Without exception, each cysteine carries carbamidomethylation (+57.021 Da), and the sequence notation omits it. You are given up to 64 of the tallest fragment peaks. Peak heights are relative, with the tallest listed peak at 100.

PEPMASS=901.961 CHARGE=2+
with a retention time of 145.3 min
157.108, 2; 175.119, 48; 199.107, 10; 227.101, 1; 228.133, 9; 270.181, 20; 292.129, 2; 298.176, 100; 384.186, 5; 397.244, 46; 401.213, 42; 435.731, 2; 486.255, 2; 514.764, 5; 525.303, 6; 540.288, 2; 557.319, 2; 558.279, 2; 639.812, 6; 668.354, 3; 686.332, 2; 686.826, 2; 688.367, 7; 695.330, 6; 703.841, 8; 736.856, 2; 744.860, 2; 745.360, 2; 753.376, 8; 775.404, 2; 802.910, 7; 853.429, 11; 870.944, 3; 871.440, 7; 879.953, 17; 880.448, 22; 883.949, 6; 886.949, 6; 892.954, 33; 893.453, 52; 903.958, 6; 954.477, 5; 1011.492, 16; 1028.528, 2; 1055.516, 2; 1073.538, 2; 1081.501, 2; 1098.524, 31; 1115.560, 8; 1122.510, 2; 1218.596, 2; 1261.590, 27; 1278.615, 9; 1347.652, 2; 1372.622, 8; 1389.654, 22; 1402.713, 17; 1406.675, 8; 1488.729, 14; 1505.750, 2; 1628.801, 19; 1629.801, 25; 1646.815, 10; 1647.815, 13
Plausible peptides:
* (fo)-VAVVQYSGTGQQRPER, probability 85%
PTMs: formylation on the N-terminus; Chemical formula: C76H123N25O26; Theoretical neutral mass: 1801.9071 Da; Matched intensity: 84%; Neutral mass: 1801.907 Da; Order taken from the database: V1-A2, T9-Q12, P14-E15
Assigned peaks: 298.176 b3 | 893.453 prec-NH3^2 | 175.119 y1 | 397.244 b4 | 401.213 y3 | 892.954 prec-H2O^2 | 1098.524 y10-NH3 | 1261.590 y11-NH3 | 1629.801 b15+i | 1389.654 y12-NH3 | 270.181 a3 | 1628.801 b15 | 1402.713 b13 | 1011.492 y9-NH3 | 1488.729 y13-NH3 | 853.429 y7-NH3 | 199.107 b2 | 1278.615 y11 | 228.133 VQ internal | 1406.675 y12 | 753.376 y13^2 | 703.841 y12^2 | 1115.560 y10 | 688.367 b6 | 802.910 y14^2 | 525.303 b5 | 639.812 y11^2 | 695.330 y12-NH3^2 | 954.477 y8-NH3 | 384.186 y3-NH3 | 514.764 y9^2 | 540.288 y4-NH3 | 558.279 y10^2 | 1028.528 y9 | 745.360 y13-NH3^2+i | 1505.750 y13 | 557.319 y4 | 744.860 y13-NH3^2 | 486.255 y8^2 | 775.404 b7 | 157.108 y1-H2O | 292.129 QY internal | 227.101 PE internal

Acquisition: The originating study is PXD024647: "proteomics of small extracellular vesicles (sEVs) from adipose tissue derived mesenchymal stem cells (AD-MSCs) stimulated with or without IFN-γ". Sample species: Homo sapiens. Sample conditions: strain: adipose tissue-derived mesenchymal stem cells (passage 4); material: small extracellular vesicles from culture supernatant; treatment: none (control); medium: serum-free advanced DMEM with GlutaMAX; time: 48 h conditioning; extract: ultracentrifugation-enriched small extracellular vesicles, tryptic digest. Digest: trypsin. Instrument = Q Exactive HF.